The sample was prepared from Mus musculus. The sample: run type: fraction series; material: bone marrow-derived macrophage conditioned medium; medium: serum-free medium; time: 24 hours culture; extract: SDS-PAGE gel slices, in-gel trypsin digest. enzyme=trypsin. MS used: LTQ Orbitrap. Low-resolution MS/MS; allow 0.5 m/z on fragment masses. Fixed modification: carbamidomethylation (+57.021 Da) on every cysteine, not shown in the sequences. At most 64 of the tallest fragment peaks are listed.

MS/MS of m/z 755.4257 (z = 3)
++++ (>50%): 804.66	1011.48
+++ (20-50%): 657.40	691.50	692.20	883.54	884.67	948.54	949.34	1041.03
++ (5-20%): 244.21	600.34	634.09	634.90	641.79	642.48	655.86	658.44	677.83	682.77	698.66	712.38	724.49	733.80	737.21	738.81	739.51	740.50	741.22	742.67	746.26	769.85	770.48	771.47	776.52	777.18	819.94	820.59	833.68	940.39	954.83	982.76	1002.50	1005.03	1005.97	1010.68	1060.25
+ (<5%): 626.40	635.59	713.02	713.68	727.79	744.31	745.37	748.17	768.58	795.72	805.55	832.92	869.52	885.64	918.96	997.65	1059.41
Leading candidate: LAAIQESGVERQVLLGDQIPK, probability 0.99
Formula: C99H170N28O32
Theoretical neutral mass: 2263.2536 Da
Precursor mass error: +0.7 ppm
Matched intensity: 61%
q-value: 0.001
Source protein: Proteasome subunit beta type-6 (Psmb6, Q60692)
Position in protein: 209-229
Taxon: Mus musculus
Observed mass: 2263.255 Da
Order taken from the database: L1-A2, G8-V9, R11-Q12, D17-Q18, P20-K21
Ions assigned:
244.21 y2
600.34 y5
657.40 y6
883.54 y8
982.76 y9
634.09 y11 2+
698.66 y12 2+
776.52 y14 2+
819.94 y15 2+
884.67 y16 2+
948.54 y17 2+
1005.03 y18 2+
1041.03 y19 2+
626.40 b6
869.52 b9
641.79 b12 2+
691.50 b13 2+
804.66 b15 2+
832.92 b16 2+
954.83 b18 2+
1011.48 b19 2+
770.48 y7 or b8
658.44 y6 iso1